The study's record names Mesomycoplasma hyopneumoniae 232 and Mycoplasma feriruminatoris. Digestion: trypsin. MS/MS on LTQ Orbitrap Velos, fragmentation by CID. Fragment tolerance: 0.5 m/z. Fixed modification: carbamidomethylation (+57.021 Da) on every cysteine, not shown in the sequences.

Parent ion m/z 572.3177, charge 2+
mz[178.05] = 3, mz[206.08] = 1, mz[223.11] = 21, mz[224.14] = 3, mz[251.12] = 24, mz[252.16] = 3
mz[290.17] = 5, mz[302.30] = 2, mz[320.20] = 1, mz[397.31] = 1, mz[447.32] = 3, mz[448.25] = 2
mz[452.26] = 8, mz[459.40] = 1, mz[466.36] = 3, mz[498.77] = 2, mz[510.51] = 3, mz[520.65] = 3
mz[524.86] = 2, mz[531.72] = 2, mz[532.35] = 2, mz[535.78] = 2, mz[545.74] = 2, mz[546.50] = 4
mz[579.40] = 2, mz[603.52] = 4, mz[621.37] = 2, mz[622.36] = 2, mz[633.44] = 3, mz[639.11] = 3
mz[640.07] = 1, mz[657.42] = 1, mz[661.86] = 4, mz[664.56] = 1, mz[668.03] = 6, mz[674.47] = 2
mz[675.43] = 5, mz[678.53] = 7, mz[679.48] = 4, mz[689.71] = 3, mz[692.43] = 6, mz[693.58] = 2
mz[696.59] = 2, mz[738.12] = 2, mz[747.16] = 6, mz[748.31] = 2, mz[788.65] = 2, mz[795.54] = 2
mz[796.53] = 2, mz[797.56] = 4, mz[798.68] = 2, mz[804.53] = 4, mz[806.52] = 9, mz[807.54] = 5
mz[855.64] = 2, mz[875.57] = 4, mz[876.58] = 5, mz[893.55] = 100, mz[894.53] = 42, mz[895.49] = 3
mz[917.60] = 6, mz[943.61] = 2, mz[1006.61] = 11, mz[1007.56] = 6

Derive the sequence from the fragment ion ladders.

A precursor at m/z 572.3177 with charge 2+ means a neutral mass of 1142.621 Da.

For the y series, read from the C-terminus and start from water plus a proton (19.018):
y 452.26: +433.24 = residues not identified by this step
y 678.53: +226.27 = tentatively E + P, or L/I + L/I, order unknown
y 806.52: +127.99 = K/Q
y 893.55: +87.03 = S
y 1006.61: +113.06 = L/I
Gap between the last y ion and the whole peptide (MH+): 137.02 = H

b series from the N-terminal end, starting value H+ (1.007):
b2 251.12: +250.11 = tentatively H + L/I, or S + Y, order unknown
b4 466.36: +215.24 = tentatively K/Q + S, or N + T, order unknown
b5 579.40: +113.04 = L/I
b6 692.43: +113.03 = L/I
b7 855.64: +163.21 = Y
Difference between MH+ less water and the last b ion: 269.98 = tentatively N + R, order unknown

So far the sequence reads HLS(K/Q)LLY[269.98], with masses in place of the unread parts. I and L are not distinguished.

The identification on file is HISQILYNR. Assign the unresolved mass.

269.98 = NR (calculated 270.144)
The peptide's calculated mass is 1142.620 Da.

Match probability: 99%
Marked peaks: 452.26 [y3], 678.53 [y5], 806.52 [y6], 893.55 [y7], 447.32 [y7^2+], 1006.61 [y8], 251.12 [b2], 466.36 [b4], 579.40 [b5], 692.43 [b6], 855.64 [b7], 875.57 [y7-H2O], 876.58 [y7-NH3], 675.43 [b6-NH3], 223.11 [a2], 679.48 [y5 M+1], 693.58 [b6 M+1], 807.54 [y6 M+1], 894.53 [y7 M+1], 1007.56 [y8 M+1]